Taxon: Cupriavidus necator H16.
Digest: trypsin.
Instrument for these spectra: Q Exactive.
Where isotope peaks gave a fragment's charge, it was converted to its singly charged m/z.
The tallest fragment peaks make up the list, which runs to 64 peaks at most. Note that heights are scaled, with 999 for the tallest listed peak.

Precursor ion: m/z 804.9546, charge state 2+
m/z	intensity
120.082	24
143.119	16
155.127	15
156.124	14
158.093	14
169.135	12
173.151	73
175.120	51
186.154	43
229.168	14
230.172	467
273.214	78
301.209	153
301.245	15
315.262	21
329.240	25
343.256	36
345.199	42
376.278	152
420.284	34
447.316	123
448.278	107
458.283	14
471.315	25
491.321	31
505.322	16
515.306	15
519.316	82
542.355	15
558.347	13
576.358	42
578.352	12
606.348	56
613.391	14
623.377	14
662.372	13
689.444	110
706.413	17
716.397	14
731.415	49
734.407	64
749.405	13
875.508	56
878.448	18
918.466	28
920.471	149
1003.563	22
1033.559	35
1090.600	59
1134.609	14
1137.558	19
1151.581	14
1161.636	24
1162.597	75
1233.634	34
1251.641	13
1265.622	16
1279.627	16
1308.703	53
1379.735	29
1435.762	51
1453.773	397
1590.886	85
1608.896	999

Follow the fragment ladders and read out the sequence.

The precursor ion (m/z 804.9546, charge 2+) has a neutral mass of 1607.895 Da.

y series, reading in from the C-terminus, initial value water plus a proton (19.018):
y1 376.278: +357.260 = K(+229.16)
y2 447.316: +71.038 = A
y3 576.358: +129.042 = E
y4 689.444: +113.086 = L/I
y(n) 875.508: +186.064 = maybe W, or A + D, or E + G; order not shown
y(n) 1003.563: +128.055 = Q
y(n) 1090.600: +87.037 = S
y(n) 1161.636: +71.036 = A
y(n) 1308.703: +147.067 = F
Subtracting the last y ion from MH+: 300.20 = A with the terminal +229.16

Reading the b ions from the N-terminus, with a proton (1.007) as the start:
b1 301.209: +300.202 = A with the terminal +229.16
b2 448.278: +147.069 = F
b3 519.316: +71.038 = A
b4 606.348: +87.032 = S
b5 734.407: +128.059 = Q
b(n) 920.471: +186.064 = maybe W, or A + D, or E + G; order not shown
b(n) 1033.559: +113.088 = L/I
b(n) 1162.597: +129.038 = E
b(n) 1233.634: +71.037 = A
Going from the last b ion to the whole peptide (MH+ minus water): 357.26 = K(+229.16)

That gives [+229.1629]-AFASQ[gap 186.064]LEAK[+229.1629]; these steps do not settle the rest. Mass does not tell L from I, so L stands for either.

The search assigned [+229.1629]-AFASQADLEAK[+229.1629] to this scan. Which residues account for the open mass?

186.064 = AD (calculated 186.064)
Whole peptide: calculated 1607.892 Da, measured 1607.895.

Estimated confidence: 99%
Ion assignments: y1 (376.278), y2 (447.316), y3 (576.358), y4 (689.444), y6 (875.508), y7 (1003.563), y8 (1090.600), y9 (1161.636), y10 (1308.703), b1 (301.209), b2 (448.278), b3 (519.316), b4 (606.348), b5 (734.407), b7 (920.471), b8 (1033.559), b9 (1162.597), b10 (1233.634), y3-18 (558.347), b5-18 (716.397), a1 (273.214), a2 (420.284), a3 (491.321), a4 (578.352), a5 (706.413), a9 (1134.609), immonium F (120.082), cleaved tag (230.172)